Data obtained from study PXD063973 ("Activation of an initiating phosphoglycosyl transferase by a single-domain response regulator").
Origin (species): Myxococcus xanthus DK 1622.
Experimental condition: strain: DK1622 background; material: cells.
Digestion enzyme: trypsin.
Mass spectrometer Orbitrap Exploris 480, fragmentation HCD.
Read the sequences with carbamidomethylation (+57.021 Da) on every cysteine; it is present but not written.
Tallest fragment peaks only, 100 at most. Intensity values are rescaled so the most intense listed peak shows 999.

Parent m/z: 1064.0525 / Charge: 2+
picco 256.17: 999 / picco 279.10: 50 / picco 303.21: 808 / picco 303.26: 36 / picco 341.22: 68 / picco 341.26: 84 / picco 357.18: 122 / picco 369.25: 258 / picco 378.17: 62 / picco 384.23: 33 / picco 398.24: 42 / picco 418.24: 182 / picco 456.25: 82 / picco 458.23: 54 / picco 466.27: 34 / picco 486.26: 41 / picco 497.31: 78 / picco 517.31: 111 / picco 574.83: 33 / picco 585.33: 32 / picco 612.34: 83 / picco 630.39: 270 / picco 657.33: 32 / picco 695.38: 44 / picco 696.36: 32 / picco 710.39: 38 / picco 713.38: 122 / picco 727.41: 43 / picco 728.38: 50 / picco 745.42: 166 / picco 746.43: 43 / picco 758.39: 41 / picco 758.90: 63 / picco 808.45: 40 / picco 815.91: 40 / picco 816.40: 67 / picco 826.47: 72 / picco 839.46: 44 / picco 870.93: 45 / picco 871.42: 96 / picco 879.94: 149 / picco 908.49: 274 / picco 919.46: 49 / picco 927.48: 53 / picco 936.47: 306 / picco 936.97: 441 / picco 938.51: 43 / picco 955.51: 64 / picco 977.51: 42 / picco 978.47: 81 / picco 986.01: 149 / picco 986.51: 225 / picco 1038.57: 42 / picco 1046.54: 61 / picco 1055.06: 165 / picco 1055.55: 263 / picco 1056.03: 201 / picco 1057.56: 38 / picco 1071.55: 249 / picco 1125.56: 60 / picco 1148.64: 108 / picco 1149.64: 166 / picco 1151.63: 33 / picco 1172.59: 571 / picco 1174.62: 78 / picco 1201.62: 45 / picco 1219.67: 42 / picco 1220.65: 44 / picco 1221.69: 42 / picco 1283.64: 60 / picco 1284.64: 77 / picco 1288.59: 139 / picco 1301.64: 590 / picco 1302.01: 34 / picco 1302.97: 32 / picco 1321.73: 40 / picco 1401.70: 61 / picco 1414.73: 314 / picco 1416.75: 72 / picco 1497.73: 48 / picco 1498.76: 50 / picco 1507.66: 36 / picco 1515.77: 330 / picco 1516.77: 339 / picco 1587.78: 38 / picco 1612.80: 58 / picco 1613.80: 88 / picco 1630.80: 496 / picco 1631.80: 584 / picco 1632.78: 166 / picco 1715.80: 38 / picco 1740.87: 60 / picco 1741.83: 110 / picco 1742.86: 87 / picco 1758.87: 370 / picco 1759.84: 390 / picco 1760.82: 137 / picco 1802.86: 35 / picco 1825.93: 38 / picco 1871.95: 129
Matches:
- GVVLQDTLETYYDLVDKR: firm
Calculated monoisotopic mass: 2126.0895 Da; Precursor error: +0.4 ppm; Bond coverage: 15 of 17; From protein: 4-hydroxyphenylpyruvate dioxygenase (hppD, Q1D8M0); Position in protein: 260-277; Organism: Myxococcus xanthus; Observed mass: 2126.090 Da
Peak annotations:
  256.17 b3
  303.21 y2
  341.22 int(VLQ)
  341.26 a4
  357.18 int(LQD)
  369.25 b4
  418.24 y3
  456.25 int(VLQD)
  458.23 int(LQDT)
  497.31 b5
  517.31 y4
  612.34 b6
  630.39 y5
  695.38 b7-H2O
  696.36 b7-NH3
  713.38 b7
  727.41 y6-H2O
  728.38 y6-NH3
  745.42 y6
  758.39 y12²⁺
  758.90 y12²⁺ M+1
  808.45 b8-H2O
  815.91 y13²⁺
  816.40 y13²⁺ M+1
  826.47 b8
  870.93 y14-H2O²⁺
  871.42 y14-NH3²⁺
  879.94 y14²⁺
  908.49 y7
  927.48 y15-H2O²⁺
  936.47 y15²⁺
  936.97 y15²⁺ M+1
  955.51 b9
  977.51 y16-NH3²⁺
  986.01 y16²⁺
  986.51 y16²⁺ M+1
  1055.06 prec-H2O²⁺
  1055.55 prec-NH3²⁺
  1071.55 y8
  1172.59 y9
  1201.62 b11-H2O
  1283.64 y10-H2O
  1284.64 y10-H2O M+1
  1301.64 y10
  1414.73 y11
  1497.73 b13
  1498.76 y12-NH3
  1515.77 y12
  1516.77 y12 M+1
  1612.80 y13-H2O
  1613.80 y13-H2O M+1
  1630.80 y13
  1631.80 y13 M+1
  1740.87 y14-H2O
  1741.83 y14-NH3
  1758.87 y14
  1871.95 y15
Further peaks fit a co-eluting peptide: YDVVDSPKDANGDECTTTAPLVELMGVYK/3 at m/z 1063.16, with b2 279.10, b3 378.17, y4 466.27, y6 710.39, y10 1148.64, y11 1219.67